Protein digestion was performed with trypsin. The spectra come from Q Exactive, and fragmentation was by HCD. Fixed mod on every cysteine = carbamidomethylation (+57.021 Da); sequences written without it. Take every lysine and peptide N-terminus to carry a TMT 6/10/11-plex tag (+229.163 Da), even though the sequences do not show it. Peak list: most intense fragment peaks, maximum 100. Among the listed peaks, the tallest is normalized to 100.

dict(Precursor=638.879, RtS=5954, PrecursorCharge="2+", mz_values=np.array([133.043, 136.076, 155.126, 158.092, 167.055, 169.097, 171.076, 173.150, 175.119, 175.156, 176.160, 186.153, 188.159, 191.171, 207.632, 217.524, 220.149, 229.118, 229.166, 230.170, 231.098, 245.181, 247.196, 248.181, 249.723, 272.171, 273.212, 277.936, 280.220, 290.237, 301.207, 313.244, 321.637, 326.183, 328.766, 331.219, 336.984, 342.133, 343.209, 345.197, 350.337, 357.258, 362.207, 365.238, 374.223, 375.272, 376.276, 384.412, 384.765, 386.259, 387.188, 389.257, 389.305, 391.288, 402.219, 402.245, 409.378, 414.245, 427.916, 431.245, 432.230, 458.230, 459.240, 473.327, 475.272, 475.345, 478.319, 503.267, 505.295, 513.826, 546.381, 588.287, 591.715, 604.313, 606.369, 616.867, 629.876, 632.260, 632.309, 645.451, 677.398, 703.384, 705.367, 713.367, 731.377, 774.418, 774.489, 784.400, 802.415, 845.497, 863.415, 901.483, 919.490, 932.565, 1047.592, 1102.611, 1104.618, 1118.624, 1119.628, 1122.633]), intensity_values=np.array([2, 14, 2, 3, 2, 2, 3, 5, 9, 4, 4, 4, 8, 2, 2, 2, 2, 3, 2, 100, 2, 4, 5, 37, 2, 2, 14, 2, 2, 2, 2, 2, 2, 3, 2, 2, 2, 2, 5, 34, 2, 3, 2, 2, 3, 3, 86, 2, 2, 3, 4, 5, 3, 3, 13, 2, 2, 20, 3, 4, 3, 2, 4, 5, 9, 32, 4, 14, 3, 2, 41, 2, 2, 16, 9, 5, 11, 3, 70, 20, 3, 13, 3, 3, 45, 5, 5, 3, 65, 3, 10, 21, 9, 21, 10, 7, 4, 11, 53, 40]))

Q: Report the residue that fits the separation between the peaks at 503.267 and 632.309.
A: The gap comes to 129.042. The residue that fits is glutamate (E), residue mass 129.043.

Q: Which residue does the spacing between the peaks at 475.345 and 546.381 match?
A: For a gap of 71.036, the match is alanine (A), with residue mass 71.037.

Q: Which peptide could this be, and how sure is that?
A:
  DGTEVAVK (confidence 99%)

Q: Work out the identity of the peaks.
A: {"y1": 376.276, "y2": 475.345, "y3": 546.381, "y4": 645.451, "y5": 774.489, "y7": 932.565, "b1": 345.197, "b2": 402.219, "b3": 503.267, "b4": 632.309, "b5": 731.377, "b6": 802.415, "b7": 901.483, "b5-H2O": 713.367, "b6-H2O": 784.400, "a2": 374.223, "a3": 475.272, "a4": 604.313, "a5": 703.384, "a6": 774.418, "prec-H2O^2": 629.876, "int EV": 229.118, "int TE": 231.098, "int GTEV": 387.188, "intact tag": 230.170}

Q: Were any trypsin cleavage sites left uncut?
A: Missed sites: 0.

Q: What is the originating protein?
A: Atypical kinase COQ8B, mitochondrial (COQ8B, Q96D53), residues 230 to 237.

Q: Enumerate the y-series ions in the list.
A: y1, y2, y3, y4, y5 and y7.

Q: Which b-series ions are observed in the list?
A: b1, b2, b3, b4, b5, b6 and b7.